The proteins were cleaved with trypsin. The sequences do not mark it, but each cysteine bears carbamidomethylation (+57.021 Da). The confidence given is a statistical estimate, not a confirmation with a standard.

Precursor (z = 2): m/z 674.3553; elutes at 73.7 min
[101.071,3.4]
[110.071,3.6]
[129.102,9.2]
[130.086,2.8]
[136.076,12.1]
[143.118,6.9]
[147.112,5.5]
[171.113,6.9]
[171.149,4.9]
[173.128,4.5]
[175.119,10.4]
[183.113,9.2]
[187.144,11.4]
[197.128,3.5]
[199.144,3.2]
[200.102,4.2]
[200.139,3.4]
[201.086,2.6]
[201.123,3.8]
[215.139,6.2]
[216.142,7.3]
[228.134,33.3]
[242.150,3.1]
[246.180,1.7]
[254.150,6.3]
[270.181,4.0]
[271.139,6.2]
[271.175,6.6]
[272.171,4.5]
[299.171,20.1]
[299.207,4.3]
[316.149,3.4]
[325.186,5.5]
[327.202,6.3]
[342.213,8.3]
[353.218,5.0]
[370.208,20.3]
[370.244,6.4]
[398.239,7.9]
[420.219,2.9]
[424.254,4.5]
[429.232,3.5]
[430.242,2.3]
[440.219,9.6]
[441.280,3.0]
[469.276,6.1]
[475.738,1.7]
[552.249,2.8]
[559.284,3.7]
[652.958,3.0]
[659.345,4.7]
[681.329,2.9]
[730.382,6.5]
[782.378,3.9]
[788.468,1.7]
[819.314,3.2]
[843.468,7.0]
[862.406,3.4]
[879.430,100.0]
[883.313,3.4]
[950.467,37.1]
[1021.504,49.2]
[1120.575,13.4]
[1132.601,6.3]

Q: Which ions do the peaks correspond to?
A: {"175.119": "y1", "420.219": "y4", "681.329": "y6", "782.378": "y7", "879.430": "y8", "440.219": "y8++", "950.467": "y9", "475.738": "y9++", "1021.504": "y10", "1120.575": "y11", "228.134": "b3", "327.202": "b4", "398.239": "b5", "469.276": "b6", "862.406": "y8-NH3", "101.071": "a2", "200.139": "a3", "299.207": "a4", "370.244": "a5", "441.280": "a6", "143.118": "internal-AV-CO", "171.113": "internal-AV", "171.149": "internal-VV-CO", "199.144": "internal-VV", "242.150": "internal-VAA", "270.181": "internal-AVV"}

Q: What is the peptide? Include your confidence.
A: GAVVAAPTNFSGTR 0.99

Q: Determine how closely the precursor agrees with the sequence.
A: The calculated value is m/z 674.3544, and the resulting error is +1.3 ppm.